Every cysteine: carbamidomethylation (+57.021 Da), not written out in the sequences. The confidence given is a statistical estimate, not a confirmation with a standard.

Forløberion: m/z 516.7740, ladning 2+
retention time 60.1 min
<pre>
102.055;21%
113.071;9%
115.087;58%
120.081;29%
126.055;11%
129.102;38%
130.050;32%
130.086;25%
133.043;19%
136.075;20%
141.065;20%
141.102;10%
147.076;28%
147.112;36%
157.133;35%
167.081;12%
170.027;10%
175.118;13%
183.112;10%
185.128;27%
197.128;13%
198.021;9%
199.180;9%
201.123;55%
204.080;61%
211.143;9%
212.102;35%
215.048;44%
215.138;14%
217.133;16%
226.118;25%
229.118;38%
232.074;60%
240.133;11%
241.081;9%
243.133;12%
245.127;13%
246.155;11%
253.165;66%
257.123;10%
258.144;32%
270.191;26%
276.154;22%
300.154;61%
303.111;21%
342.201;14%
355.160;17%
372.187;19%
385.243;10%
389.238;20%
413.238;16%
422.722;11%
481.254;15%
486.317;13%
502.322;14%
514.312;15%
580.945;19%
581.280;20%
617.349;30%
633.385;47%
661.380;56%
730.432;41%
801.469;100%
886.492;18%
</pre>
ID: ACAIDILEK
Certainty: confident
Theoretical neutral mass: 1031.5321 Da; Share of listed intensity explained: 39%; Cleavages seen: 8 of 8
Annotated peaks:
m/z 102.055: immonium E
m/z 129.102: y1-H2O+
m/z 130.086: y1-NH3+
m/z 133.043: immonium C(cam)
m/z 147.112: y1+
m/z 204.080: a2+
m/z 232.074: b2+
m/z 258.144: y2-H2O+
m/z 276.154: y2+
m/z 300.154: internal-AID
m/z 303.111: b3+
m/z 342.201: internal-IDI
m/z 389.238: y3+
m/z 413.238: internal-AIDI
m/z 481.254: y8++
m/z 502.322: y4+
m/z 617.349: y5+
m/z 730.432: y6+
m/z 801.469: y7+
Another precursor seems to contribute: IRPFFPQQ (2+), giving y1+ 147.076, b2+ 270.191, y3+ 372.187, b4+ 514.312, b5+ 661.380, b7+ 886.492

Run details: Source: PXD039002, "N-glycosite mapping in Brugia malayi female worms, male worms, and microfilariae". Sample from Brugia malayi. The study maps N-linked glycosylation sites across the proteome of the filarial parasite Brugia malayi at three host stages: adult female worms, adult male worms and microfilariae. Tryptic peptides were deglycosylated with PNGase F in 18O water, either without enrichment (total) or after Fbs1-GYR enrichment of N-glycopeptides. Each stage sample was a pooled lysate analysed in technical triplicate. Sample conditions: material: microfilariae; time: microfilariae; treatment: PNGase F deglycosylation in 18O water; extract: total tryptic peptides (no enrichment). Enzyme: trypsin. Peptides were fragmented with HCD and the spectra were recorded on Q Exactive.